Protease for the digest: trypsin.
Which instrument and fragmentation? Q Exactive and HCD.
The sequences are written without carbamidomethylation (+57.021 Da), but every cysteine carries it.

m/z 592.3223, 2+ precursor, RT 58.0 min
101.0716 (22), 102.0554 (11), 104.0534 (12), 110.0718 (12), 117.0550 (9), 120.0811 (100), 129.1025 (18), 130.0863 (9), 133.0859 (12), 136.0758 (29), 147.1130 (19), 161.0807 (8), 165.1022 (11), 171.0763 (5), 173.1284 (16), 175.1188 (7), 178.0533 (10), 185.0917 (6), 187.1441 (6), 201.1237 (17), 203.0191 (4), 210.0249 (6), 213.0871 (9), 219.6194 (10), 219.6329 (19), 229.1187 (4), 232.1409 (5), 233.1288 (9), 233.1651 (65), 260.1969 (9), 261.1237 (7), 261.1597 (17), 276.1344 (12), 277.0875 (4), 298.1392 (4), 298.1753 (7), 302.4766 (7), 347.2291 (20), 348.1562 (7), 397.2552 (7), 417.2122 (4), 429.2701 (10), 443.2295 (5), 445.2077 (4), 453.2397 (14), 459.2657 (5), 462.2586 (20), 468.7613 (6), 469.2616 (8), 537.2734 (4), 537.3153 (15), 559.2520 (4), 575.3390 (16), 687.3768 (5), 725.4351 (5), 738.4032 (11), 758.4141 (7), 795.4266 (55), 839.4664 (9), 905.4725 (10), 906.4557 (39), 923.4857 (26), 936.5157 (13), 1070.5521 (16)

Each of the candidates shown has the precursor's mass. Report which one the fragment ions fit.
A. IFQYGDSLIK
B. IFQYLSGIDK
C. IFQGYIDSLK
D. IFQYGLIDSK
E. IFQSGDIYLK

It is C, IFQGYIDSLK. b and y ions with a match: 7 for A, 5 for B, 10 for C, 7 for D and 6 for E.

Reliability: near certain
Fragment annotation: y1+ (147.1130), y2+ (260.1969), y3+ (347.2291), y4+ (462.2586), y5+ (575.3390), y6+ (738.4032), y7+ (795.4266), y8+ (923.4857), y9+ (1070.5521), b2+ (261.1597), y1-H2O+ (129.1025), y1-NH3+ (130.0863), y8-H2O+ (905.4725), y8-NH3+ (906.4557), y8-H2O++ (453.2397), a2+ (233.1651), internal SL-CO (173.1284), internal SL (201.1237), internal ID (229.1187), internal FQ (276.1344), imm Q (101.0716), imm F (120.0811), imm Y (136.0758)